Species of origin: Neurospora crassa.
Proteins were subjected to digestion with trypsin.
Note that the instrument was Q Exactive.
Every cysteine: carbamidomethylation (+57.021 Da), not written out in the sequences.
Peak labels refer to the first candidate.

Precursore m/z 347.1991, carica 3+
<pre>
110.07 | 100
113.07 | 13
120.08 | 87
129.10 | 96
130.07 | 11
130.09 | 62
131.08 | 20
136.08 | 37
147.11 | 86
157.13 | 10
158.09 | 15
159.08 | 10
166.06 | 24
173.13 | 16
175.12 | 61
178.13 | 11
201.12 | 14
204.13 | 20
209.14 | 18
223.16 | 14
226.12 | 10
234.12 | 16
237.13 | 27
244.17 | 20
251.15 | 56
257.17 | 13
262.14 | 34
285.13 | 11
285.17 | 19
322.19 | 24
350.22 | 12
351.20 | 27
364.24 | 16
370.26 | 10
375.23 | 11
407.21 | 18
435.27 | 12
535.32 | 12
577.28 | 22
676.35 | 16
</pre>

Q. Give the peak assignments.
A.
mz,ion
147.11,y1 +K
262.14,y2 +D
375.23,y3 +I
577.28,y5 +SD
676.35,y6 +V
407.21,y7++ +H
364.24,b3 +LLH
129.10,y1-H2O
130.09,y1-NH3
350.22,internal LHV
110.07,imm. H

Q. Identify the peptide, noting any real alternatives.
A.
  LLHVSDIDK (prob. 99%)

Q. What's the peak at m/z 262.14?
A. That peak, m/z 262.14, is y2: the last 2 residues (DK), charge 1+.

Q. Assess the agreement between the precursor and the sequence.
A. Theoretical m/z 347.1976; mass error +4.3 ppm.